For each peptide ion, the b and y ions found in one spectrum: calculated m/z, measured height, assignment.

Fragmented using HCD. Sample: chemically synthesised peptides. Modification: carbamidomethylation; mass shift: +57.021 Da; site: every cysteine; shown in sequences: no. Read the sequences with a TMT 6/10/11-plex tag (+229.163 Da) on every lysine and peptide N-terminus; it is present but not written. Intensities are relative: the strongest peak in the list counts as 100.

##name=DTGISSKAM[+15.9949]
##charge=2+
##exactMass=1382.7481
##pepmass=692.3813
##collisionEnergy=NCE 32
345.197 <50> <b1+>
574.340 <75> <b7++>
609.858 <100> <b8++>
616.350 <25> <b4+>

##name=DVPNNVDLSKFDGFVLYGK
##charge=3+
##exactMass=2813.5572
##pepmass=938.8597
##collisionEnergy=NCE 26
345.197 <18> <b1+>
376.276 <5> <y1+>
433.297 <11> <y2+>
444.266 <34> <b2+>
596.361 <12> <y3+>
709.445 <14> <y4+>
770.940 <7> <b10++>
844.475 <9> <b11++>
859.998 <7> <y11++>
901.988 <100> <b12++>
916.540 <50> <y12++>
930.499 <18> <b13++>
974.053 <6> <y13++>
983.500 <22> <b7+>
1004.033 <9> <b14++>
1012.603 <35> <y7+>
1053.567 <13> <b15++>
1110.109 <10> <b16++>
1127.630 <4> <y8+>
1186.157 <33> <y17++>
1235.691 <7> <y18++>

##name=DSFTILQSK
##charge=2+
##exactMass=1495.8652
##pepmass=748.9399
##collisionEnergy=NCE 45
345.197 <90> <b1+>
376.276 <48> <y1+>
432.229 <59> <b2+>
463.308 <48> <y2+>
579.298 <55> <b3+>
591.366 <32> <y3+>
680.345 <100> <b4+>
704.450 <29> <y4+>
793.429 <42> <b5+>
817.534 <5> <y5+>
906.513 <19> <b6+>
918.582 <7> <y6+>
1152.683 <5> <y8+>

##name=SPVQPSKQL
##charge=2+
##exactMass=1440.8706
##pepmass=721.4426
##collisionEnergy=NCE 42
260.160 <1> <y2+>
317.202 <100> <b1+>
401.255 <2> <y5++>
414.255 <4> <b2+>
513.323 <33> <b3+>
563.345 <1> <y8++>
591.866 <7> <b7++>
617.418 <15> <y3+>
641.382 <48> <b4+>
655.895 <4> <b8++>
704.450 <12> <y4+>
801.503 <92> <y5+>
825.467 <4> <b6+>
929.562 <9> <y6+>
1028.630 <4> <y7+>
1125.683 <18> <y8+>

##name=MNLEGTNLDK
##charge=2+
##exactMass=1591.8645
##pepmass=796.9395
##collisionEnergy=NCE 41
361.211 <46> <b1+>
376.276 <100> <y1+>
475.254 <69> <b2+>
491.303 <21> <y2+>
588.338 <28> <b3+>
604.387 <10> <y3+>
717.380 <32> <b4+>
774.402 <15> <b5+>
819.477 <7> <y5+>
875.449 <7> <b6+>
876.499 <21> <y6+>
989.492 <20> <b7+>
1005.541 <12> <y7+>
1102.576 <6> <b8+>
1118.625 <3> <y8+>
1217.603 <13> <b9+>
1232.668 <5> <y9+>

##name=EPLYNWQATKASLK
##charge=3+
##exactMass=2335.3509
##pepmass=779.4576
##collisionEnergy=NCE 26
359.213 <54> <b1+>
376.276 <12> <y1+>
456.266 <1> <b2+>
489.360 <4> <y2+>
502.847 <4> <y5++>
553.371 <8> <y6++>
569.350 <5> <b3+>
576.392 <12> <y3+>
588.889 <11> <y7++>
647.429 <10> <y4+>
652.919 <7> <y8++>
732.413 <7> <b4+>
745.958 <8> <y9++>
802.980 <9> <y10++>
845.472 <18> <b10++>
846.456 <8> <b5+>
880.990 <15> <b11++>
884.512 <10> <y11++>
924.506 <6> <b12++>
941.054 <3> <y12++>
981.048 <13> <b13++>
989.580 <100> <y13++>
1032.535 <4> <b6+>
1105.734 <4> <y6+>
1160.594 <4> <b7+>
1176.772 <5> <y7+>

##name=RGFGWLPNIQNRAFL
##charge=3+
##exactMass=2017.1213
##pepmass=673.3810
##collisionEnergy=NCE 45
132.102 <11> <y1+>
193.639 <5> <b1++>
222.150 <14> <b2++>
279.170 <14> <y2+>
324.195 <91> <b4++>
386.271 <33> <b1+>
417.235 <89> <b5++>
443.293 <11> <b2+>
473.777 <37> <b6++>
506.309 <16> <y4+>
579.325 <39> <b8++>
590.361 <14> <b3+>
620.352 <30> <y5+>
635.867 <5> <b9++>
647.383 <100> <b4+>
748.410 <60> <y6+>
788.425 <93> <y13++>
833.462 <91> <b5+>
861.494 <32> <y7+>
946.546 <23> <b6+>
975.537 <46> <y8+>
1072.590 <82> <y9+>
1157.642 <12> <b8+>

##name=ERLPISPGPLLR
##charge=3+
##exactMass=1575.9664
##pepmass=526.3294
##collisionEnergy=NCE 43
175.119 <95> <y1+>
249.674 <7> <y4++>
258.161 <64> <b2++>
288.203 <11> <y2+>
314.703 <6> <b3++>
326.711 <15> <y6++>
359.213 <11> <b1+>
363.229 <16> <b4++>
370.227 <1> <y7++>
401.287 <4> <y3+>
419.771 <8> <b5++>
463.287 <24> <b6++>
511.813 <6> <b7++>
515.314 <10> <b2+>
540.324 <100> <b8++>
555.361 <39> <y5+>
588.851 <22> <b9++>
609.888 <5> <y11++>
628.398 <3> <b3+>
645.393 <17> <b10++>
652.414 <61> <y6+>
701.935 <5> <b11++>
725.451 <3> <b4+>
739.446 <36> <y7+>
838.535 <3> <b5+>
852.530 <7> <y8+>
925.567 <7> <b6+>
949.583 <21> <y9+>
1062.667 <5> <y10+>
1079.641 <9> <b8+>

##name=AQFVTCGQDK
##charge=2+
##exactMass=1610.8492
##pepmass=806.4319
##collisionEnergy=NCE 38
301.207 <68> <b1+>
376.276 <100> <y1+>
429.266 <76> <b2+>
491.303 <16> <y2+>
576.334 <56> <b3+>
619.361 <6> <y3+>
675.403 <30> <b4+>
776.450 <10> <b5+>
836.413 <10> <y5+>
936.481 <3> <b6+>
937.461 <18> <y6+>
993.503 <1> <b7+>
1036.529 <6> <y7+>
1121.561 <2> <b8+>
1183.598 <3> <y8+>
1236.588 <3> <b9+>

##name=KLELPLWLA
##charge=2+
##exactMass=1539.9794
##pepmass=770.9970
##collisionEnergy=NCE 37
203.139 <5> <y2+>
389.218 <1> <y3+>
471.823 <46> <b4++>
520.349 <60> <b5++>
576.891 <100> <b6++>
587.428 <8> <b1+>
599.355 <1> <y5+>
669.931 <13> <b7++>
700.512 <4> <b2+>
726.473 <3> <b8++>
829.555 <18> <b3+>
942.639 <18> <b4+>
1039.692 <3> <b5+>
1152.776 <13> <b6+>

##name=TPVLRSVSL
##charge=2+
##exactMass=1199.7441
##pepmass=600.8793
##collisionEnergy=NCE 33
132.102 <4> <y1+>
219.134 <25> <y2+>
331.218 <100> <b1+>
398.766 <26> <b5++>
435.774 <2> <y8++>
442.282 <11> <b6++>
491.816 <14> <b7++>
527.339 <23> <b3+>
535.332 <28> <b8++>
561.336 <3> <y5+>
640.423 <14> <b4+>
674.420 <4> <y6+>
773.488 <2> <y7+>
870.541 <95> <y8+>